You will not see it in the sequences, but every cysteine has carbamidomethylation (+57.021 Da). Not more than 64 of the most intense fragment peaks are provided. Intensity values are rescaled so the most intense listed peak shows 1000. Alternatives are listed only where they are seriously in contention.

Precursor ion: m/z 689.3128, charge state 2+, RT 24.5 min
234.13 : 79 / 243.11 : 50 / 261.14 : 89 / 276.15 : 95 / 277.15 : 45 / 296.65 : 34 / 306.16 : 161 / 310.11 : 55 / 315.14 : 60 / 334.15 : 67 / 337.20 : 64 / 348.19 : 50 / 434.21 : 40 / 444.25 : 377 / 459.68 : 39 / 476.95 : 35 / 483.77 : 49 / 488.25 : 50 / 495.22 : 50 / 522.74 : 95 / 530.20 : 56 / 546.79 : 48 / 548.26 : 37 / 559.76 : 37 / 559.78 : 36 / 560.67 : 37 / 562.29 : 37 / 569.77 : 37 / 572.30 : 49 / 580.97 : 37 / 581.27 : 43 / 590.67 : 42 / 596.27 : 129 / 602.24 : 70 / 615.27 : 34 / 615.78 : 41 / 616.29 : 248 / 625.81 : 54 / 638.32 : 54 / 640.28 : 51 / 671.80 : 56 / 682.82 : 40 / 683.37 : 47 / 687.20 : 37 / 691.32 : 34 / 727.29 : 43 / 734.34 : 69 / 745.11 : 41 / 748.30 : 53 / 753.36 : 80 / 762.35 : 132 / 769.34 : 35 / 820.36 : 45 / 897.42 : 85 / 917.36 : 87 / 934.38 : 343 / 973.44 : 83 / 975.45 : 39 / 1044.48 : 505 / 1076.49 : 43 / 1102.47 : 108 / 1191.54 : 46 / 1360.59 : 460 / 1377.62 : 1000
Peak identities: y2 276.15, a2 306.16, b2 334.15, y9^2+ 522.74, y10^2+ 596.27, y5 616.29, a6 734.34, b6 762.35, b8 973.44, y9 1044.48, b9 1102.47, y10 1191.54, p 1377.62
Peptide: WFDEALNPEEK
Reliability: probable, 85%
Other possibilities: n/a
Modified residues: none; Chemical formula: C63H88N14O21; Calculated monoisotopic mass: 1376.6248 Da; Precursor mass error: -10.0 ppm; Explained intensity: 44%; Bond coverage: 5 of 10; Species: Caulobacter vibrioides; Observed mass: 1376.611 Da; Specificity: one end was not made by the enzyme; Order not fixed by the main ion series: D3-L6, N7-P8, E10-K11

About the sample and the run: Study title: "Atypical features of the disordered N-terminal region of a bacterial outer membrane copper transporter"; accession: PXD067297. The biological material was derived from Caulobacter vibrioides NA1000. Protease: trypsin. MS instrument: timsTOF Pro.